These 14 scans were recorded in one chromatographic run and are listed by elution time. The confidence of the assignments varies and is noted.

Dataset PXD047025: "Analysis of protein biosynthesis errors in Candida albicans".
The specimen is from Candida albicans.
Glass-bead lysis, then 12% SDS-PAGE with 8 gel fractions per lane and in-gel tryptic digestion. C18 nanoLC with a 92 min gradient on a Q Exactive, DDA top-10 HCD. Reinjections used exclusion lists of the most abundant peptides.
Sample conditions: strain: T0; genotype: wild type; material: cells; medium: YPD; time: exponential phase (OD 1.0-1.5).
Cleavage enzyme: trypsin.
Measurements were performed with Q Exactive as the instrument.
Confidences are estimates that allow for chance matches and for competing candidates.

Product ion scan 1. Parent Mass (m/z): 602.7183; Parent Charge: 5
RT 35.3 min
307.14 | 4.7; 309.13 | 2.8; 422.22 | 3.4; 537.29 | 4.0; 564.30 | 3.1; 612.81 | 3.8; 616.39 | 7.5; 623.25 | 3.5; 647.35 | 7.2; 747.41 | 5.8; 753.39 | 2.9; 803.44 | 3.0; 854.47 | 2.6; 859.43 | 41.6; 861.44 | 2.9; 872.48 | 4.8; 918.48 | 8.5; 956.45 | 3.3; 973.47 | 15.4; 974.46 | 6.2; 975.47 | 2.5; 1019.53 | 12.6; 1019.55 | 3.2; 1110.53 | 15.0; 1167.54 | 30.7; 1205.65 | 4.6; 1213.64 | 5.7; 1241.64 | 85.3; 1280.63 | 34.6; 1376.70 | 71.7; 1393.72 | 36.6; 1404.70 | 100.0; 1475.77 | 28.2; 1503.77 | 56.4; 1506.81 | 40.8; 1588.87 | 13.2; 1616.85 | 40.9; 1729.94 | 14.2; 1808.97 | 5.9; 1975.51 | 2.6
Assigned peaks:
mz,ion
1404.70,b14
1241.64,b13
1376.70,y12-NH3
1503.77,b15
859.43,y7
1616.85,b16
1506.81,y13
1393.72,y12
1280.63,y11
1167.54,y10
1475.77,a15
973.47,y8
1110.53,y9
1729.94,b17
1588.87,a16
647.35,y5
1213.64,a13
612.81,b13-NH3++
422.22,int. IGHN
956.45,y8-NH3
564.30,b12++
803.44,y14++
309.13,int. GHN
Suggested sequence: VGDRGALGRTSGNYVIIIGHNPDENKTR (good)
Mods: none
Theoretical neutral mass: 3008.5540 Da
Precursor mass error: +0.4 ppm
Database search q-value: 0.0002
Protein match: Large ribosomal subunit protein uL2 (RPL2, A0A1D8PF08)
Order not shown by the fragments: V1-G12, P22-D23, E24-R28

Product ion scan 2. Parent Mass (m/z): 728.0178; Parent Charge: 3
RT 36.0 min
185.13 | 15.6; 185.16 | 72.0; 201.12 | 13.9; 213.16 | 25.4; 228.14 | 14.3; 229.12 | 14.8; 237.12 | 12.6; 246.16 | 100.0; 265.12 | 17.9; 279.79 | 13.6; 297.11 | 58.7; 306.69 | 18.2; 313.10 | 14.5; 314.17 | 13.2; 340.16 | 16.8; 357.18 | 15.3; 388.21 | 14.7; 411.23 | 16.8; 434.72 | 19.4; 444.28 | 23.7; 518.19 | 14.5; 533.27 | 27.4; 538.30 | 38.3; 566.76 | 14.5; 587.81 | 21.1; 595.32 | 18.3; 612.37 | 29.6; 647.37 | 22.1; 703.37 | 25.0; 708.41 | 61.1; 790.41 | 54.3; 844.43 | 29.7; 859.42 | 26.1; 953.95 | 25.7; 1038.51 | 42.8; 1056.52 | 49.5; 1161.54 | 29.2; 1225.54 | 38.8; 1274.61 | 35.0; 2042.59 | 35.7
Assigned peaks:
mz,ion
246.16,y2
185.16,a2
790.41,y8
1225.54,y12
1274.61,y13-CH4SO
844.43,b7
1161.54,y12-CH4SO
533.27,y5
213.16,b2
703.37,y7
388.21,int. HHI
Suggested sequence: IVEIDHHIGC[Carbamidomethyl]AM[Oxidation]SGLTADAR (good)
Mods: carbamidomethylation on C10 and oxidation on M12
Theoretical neutral mass: 2181.0307 Da
Precursor mass error: +0.4 ppm
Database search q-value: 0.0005
Protein match: Proteasome subunit alpha type (PUP2, Q59PZ1)
Order not shown by the fragments: I1-V2, E3-H7, G9-M12, G14-L15, T16-D18, A19-R20

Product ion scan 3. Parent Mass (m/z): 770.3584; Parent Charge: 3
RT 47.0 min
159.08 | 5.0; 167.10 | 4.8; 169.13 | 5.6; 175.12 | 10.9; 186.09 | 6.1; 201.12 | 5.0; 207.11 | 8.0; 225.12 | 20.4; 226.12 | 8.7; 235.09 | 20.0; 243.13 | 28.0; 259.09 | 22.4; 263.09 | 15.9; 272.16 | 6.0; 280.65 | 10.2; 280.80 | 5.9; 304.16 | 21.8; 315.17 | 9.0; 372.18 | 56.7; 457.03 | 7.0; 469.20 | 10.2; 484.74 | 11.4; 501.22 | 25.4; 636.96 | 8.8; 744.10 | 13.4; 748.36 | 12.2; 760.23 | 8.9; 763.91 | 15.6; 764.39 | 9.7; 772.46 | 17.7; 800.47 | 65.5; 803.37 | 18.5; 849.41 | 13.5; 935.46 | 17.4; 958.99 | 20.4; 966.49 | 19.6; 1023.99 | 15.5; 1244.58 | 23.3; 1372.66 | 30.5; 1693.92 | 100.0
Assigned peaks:
mz,ion
1372.66,y11
1244.58,y10
235.09,a2
966.49,y8
263.09,b2
1023.99,y18++
Suggested sequence: MMMTSGQAVKYDGALDC[Carbamidomethyl]FRK (tentative)

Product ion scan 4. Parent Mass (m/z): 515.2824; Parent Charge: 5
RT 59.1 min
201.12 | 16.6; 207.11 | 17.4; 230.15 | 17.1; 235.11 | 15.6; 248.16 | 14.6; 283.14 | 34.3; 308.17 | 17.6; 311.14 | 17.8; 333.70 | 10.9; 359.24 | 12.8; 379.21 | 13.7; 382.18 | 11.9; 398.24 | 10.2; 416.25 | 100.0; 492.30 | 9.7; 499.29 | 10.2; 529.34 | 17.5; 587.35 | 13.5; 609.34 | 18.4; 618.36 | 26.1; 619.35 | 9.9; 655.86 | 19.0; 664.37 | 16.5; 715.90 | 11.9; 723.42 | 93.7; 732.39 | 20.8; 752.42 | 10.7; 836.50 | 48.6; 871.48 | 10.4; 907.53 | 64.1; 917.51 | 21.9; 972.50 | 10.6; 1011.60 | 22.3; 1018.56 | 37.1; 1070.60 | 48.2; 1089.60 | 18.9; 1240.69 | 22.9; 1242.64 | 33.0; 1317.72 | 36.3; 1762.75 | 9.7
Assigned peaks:
mz,ion
416.25,y4
723.42,y7
907.53,y9
836.50,y8
1070.60,y10
283.14,int. FY-CO
1242.64,b11
609.34,y11++
311.14,int. FY
308.17,int. IGH
529.34,y5
207.11,int. YA-CO
230.15,b2
235.11,int. YA
248.16,y2
379.21,int. AIGH
382.18,int. FYA
333.70,y6++
972.50,b8
398.24,y4-H2O
Suggested sequence: TKEEKDLQVNGLFYAIGHIPATK (firm)
Mods: none
Theoretical neutral mass: 2571.3697 Da
Precursor mass error: +2.3 ppm
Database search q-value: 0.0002
Protein match: Thioredoxin reductase (TRR1, Q5AG89)
Order not shown by the fragments: T1-K2, E3-Q8, V9-G11, P20-A21, T22-K23

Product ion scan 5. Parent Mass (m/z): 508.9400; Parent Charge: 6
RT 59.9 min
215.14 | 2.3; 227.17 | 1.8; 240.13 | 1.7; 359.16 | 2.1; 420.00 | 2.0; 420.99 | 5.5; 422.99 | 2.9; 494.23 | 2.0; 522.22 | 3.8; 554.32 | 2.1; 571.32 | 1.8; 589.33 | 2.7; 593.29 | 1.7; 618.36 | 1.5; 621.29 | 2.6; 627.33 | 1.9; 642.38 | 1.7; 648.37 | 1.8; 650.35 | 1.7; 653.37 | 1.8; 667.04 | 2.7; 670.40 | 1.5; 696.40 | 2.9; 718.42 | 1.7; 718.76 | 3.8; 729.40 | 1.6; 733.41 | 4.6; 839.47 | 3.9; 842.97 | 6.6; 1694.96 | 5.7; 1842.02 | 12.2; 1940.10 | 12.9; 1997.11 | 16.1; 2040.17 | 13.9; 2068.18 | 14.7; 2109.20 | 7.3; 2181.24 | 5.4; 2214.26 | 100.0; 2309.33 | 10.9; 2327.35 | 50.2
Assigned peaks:
mz,ion
1842.02,y17
1694.96,y16
733.41,y14++
839.47,y8
522.22,b5
589.33,y6
621.29,b6
359.16,b4
494.23,a5
571.32,y6-H2O
593.29,a6
729.40,y21+++
Suggested sequence: SGVDYVIESTGVFTKLEGAQKHIDAGAKK (good)
Mods: none
Theoretical neutral mass: 3047.5928 Da
Precursor mass error: +1.2 ppm
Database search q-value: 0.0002
Protein match: Glyceraldehyde-3-phosphate dehydrogenase (TDH3, Q5ADM7)
Order not shown by the fragments: S1-D4, I7-E8, S9-V12, T14-K15, L16-K21, H22-I23, D24-K29

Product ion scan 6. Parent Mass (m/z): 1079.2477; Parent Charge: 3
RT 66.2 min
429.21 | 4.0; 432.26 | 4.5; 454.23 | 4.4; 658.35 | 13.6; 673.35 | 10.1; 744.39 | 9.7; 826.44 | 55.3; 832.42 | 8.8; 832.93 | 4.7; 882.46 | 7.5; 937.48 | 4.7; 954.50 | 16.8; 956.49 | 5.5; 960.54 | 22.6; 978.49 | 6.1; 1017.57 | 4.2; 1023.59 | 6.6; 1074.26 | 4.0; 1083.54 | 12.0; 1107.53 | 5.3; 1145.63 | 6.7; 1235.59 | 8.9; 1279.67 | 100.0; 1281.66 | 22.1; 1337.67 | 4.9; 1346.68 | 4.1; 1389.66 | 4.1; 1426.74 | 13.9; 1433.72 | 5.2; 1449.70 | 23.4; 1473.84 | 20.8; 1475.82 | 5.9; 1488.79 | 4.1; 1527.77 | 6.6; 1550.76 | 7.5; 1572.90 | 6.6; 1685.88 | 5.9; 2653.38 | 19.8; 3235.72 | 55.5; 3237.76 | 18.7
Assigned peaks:
mz,ion
3235.72,prec
960.54,y8
1473.84,y14
832.42,b15++
1550.76,b14
1572.90,y15
1346.68,b12
1488.79,b28++
429.21,b4
Suggested sequence: NAKDFKDKANVDGFLVGGASLKPEFVDIIK (tentative)

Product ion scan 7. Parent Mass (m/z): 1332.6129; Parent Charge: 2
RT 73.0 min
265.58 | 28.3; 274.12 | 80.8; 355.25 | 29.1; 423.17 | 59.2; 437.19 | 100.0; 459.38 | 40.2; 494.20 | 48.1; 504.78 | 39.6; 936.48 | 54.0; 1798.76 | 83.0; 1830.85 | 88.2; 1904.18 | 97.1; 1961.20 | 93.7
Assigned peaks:
mz,ion
437.19,b3
1798.76,b15-NH3
274.12,b2
423.17,int. C[Carbamidomethyl]YV
936.48,y9
494.20,int. C[Carbamidomethyl]YVA
Suggested sequence: LC[Carbamidomethyl]YVALDFEQEMQTSSQSSAIEK (tentative)

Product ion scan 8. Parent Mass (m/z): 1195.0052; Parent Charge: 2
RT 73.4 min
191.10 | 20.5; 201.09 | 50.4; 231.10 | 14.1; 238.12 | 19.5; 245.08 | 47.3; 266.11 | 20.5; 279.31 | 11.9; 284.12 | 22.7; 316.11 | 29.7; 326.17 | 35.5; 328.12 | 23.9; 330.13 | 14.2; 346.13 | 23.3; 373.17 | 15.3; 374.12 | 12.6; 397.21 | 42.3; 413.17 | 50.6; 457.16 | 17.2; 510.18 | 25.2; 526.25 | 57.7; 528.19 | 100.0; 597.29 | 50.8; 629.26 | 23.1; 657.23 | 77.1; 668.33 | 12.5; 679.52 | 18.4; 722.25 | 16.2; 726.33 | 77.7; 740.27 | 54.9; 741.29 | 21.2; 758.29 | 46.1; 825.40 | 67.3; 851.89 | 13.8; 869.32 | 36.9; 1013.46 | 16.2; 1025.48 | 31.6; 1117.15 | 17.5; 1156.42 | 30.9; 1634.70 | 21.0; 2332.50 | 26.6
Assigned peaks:
mz,ion
528.19,b5
657.23,b6
526.25,int. PVEAE
740.27,b7-H2O
597.29,int. PVEAEA
413.17,b4
758.29,b7
397.21,int. APVE
869.32,b8-H2O
326.17,int. PVE
1156.42,b11-H2O
316.11,int. AED
510.18,b5-H2O
328.12,int. DET-H2O
346.13,int. DET
284.12,b3
191.10,y2
266.11,b3-H2O
373.17,y4-H2O
330.13,int. EAE
374.12,int. EDE
Suggested sequence: [Gln->pyro-Glu]-QTAEDETETDAPVEAEAEVEATA (good)
Mods: cyclisation to pyroglutamate on the N-terminus
Theoretical neutral mass: 2387.9976 Da
Precursor mass error: -0.7 ppm
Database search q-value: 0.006
Protein match: Small ribosomal subunit protein uS3 (RPS3, A0A1D8PSV5)
Order not shown by the fragments: Q1-A3, E8-A21, T22-A23

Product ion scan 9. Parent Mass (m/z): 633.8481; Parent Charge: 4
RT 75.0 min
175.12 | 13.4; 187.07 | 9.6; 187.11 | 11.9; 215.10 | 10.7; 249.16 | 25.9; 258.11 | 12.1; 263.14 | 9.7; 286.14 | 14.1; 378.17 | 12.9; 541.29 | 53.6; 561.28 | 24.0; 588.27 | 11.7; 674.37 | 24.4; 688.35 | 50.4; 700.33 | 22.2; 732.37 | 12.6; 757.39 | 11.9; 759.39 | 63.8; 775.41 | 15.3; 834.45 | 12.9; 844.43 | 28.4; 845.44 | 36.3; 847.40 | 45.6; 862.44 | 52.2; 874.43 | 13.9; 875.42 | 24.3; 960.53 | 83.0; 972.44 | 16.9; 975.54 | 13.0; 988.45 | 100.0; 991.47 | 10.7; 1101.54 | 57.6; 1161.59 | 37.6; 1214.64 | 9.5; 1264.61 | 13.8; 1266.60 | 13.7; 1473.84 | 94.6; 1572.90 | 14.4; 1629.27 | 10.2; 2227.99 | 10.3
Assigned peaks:
mz,ion
1473.84,y14
960.53,y8
847.40,b8
700.33,b7
1572.90,y15
588.27,int. PEFVD
Suggested sequence: DKANVDGFLVGGASLKPEFVDIIK (tentative)

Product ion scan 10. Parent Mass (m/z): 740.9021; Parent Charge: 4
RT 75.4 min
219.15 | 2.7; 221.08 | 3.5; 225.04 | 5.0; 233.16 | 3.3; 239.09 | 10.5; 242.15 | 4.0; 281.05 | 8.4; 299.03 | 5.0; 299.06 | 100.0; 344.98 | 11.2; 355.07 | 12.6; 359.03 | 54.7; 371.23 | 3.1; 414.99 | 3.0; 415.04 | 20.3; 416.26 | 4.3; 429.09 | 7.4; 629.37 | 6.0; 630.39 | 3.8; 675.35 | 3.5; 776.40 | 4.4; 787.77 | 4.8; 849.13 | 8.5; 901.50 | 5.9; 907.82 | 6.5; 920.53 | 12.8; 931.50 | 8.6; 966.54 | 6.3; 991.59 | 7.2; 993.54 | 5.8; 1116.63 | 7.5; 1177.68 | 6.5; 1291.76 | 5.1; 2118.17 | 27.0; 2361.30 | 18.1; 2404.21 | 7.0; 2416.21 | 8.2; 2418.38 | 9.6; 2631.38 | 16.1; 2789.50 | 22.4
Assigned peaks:
mz,ion
2118.17,y19
920.53,y8
849.13,b24+++
991.59,y9
1177.68,y11
966.54,y17++
629.37,y6
416.26,y4
242.15,b3
Suggested sequence: AVASSGQELSVEERNLLSVAYKNVIGAR (good)
Mods: none
Theoretical neutral mass: 2959.5727 Da
Precursor mass error: +2.2 ppm
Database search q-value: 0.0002
Protein match: 14-3-3 protein homolog (BMH1, O42766)
Order not shown by the fragments: A1-A3, S4-L9, S10-V11, E12-L17, S18-V19, Y21-K22, N23-V24, I25-R28

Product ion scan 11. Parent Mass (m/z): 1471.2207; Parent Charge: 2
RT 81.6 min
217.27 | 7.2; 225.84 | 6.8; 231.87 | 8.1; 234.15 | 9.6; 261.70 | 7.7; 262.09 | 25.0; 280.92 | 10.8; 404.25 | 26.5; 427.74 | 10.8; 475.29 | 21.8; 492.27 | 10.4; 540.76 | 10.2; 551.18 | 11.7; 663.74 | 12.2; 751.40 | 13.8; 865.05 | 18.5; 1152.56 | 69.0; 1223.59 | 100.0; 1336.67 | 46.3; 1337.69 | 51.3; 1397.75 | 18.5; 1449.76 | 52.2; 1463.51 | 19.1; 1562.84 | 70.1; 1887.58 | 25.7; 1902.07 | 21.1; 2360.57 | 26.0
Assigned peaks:
mz,ion
1223.59,y13
1562.84,y16
1152.56,y12
1449.76,y15
404.25,y4
262.09,b2
475.29,y5
751.40,y7
234.15,y2
Suggested sequence: NM[Oxidation]ITGTSQADC[Carbamidomethyl]AILIIAGGTGEFEAGISK (good)
Mods: oxidation on M2 and carbamidomethylation on C11
Theoretical neutral mass: 2940.4209 Da
Precursor mass error: +2.0 ppm
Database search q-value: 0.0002
Protein match: Elongation factor 1-alpha 1 (TEF1, P0CY35)
Order not shown by the fragments: N1-M2, I3-I13, G18-E22, F23-E24, G26-I27, S28-K29

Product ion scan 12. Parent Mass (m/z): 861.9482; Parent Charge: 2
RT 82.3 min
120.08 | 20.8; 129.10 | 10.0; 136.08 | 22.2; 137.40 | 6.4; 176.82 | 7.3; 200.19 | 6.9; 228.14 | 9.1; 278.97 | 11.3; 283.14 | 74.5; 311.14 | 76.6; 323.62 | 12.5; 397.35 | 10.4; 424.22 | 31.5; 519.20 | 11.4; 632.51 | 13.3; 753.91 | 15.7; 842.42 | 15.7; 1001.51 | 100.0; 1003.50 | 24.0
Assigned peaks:
mz,ion
1001.51,y9
311.14,b2
283.14,a2
424.22,b3
136.08,immonium Y
120.08,immonium F
129.10,y1-H2O
228.14,int. IN
Suggested sequence: FYLINAPFGFSTAFK (tentative)

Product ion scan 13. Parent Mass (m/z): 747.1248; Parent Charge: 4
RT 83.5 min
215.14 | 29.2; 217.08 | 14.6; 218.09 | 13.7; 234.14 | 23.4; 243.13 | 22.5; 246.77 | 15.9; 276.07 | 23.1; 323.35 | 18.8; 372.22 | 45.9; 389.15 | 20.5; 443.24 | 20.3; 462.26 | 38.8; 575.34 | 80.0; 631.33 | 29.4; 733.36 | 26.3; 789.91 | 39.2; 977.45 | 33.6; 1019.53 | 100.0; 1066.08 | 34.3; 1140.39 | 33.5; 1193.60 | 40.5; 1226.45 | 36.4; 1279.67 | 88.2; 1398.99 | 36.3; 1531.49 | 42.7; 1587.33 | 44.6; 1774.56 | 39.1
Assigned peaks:
mz,ion
1019.53,y9
1279.67,b11
575.34,y5
789.91,b13++
462.26,y4
631.33,b11-H2O++
215.14,a2
733.36,b12++
234.14,y2
276.07,int. C[Carbamidomethyl]D
243.13,b2
389.15,int. LC[Carbamidomethyl]D
217.08,int. ES
Suggested sequence: EILKHESIEEAWLC[Carbamidomethyl]DIDETVIEVSK (good)
Mods: carbamidomethylation on C14
Theoretical neutral mass: 2984.4689 Da
Precursor mass error: +0.4 ppm
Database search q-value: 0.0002
Protein match: Spermidine synthase (SPE3, Q59Z50)
Order not shown by the fragments: E1-I2, L3-A11, C14-I16, D17-V20, E22-V23, S24-K25

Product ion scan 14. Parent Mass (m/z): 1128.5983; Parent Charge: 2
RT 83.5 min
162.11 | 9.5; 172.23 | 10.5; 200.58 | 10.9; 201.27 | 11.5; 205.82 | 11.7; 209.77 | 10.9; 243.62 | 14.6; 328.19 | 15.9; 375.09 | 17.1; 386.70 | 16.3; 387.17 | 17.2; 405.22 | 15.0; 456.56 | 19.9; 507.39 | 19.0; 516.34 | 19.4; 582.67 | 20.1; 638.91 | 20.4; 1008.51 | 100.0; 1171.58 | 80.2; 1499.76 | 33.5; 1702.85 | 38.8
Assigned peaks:
mz,ion
1008.51,y9
1171.58,y10
1702.85,y15
328.19,b3
Suggested sequence: VVELLGFDIVYPVTGQTYSR (tentative)